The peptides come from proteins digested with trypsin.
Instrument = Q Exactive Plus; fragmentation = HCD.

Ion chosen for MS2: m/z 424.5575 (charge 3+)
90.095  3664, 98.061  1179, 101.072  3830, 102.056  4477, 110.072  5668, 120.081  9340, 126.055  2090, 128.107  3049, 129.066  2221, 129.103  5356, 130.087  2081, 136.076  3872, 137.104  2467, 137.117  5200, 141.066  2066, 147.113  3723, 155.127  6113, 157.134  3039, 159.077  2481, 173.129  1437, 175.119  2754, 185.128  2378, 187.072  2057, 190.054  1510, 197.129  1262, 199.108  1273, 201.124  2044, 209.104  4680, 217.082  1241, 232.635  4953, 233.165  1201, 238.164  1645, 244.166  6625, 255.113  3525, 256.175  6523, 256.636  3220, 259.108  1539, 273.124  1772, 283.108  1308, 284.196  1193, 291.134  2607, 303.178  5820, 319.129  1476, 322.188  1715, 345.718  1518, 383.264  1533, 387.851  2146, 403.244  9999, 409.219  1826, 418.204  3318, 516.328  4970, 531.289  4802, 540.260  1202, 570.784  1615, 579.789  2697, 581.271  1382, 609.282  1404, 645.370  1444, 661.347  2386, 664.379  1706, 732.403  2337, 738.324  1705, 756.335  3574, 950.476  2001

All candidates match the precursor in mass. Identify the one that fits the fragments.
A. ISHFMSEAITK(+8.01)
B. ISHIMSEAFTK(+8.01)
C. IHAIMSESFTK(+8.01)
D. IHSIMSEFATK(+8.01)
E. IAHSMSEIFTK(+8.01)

Answer: E
b and y ions matched to peaks: 4 for A, 5 for B, 6 for C, 3 for D and 13 for E.

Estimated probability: 0.99
Fragment assignments: 102.056 = imm(E); 110.072 = imm(H); 120.081 = imm(F); 137.117 = y_1-18; 155.127 = y_1; 157.134 = a_2; 185.128 = b_2; 238.164 = y_2-18; 256.175 = y_2; 322.188 = b_3; 403.244 = y_3; 409.219 = b_4; 516.328 = y_4; 540.260 = b_5; 570.784 = y_10-18(2+); 579.789 = y_10(2+); 609.282 = b_6-18; 645.370 = y_5; 732.403 = y_6; 738.324 = b_7-18; 756.335 = b_7; 950.476 = y_8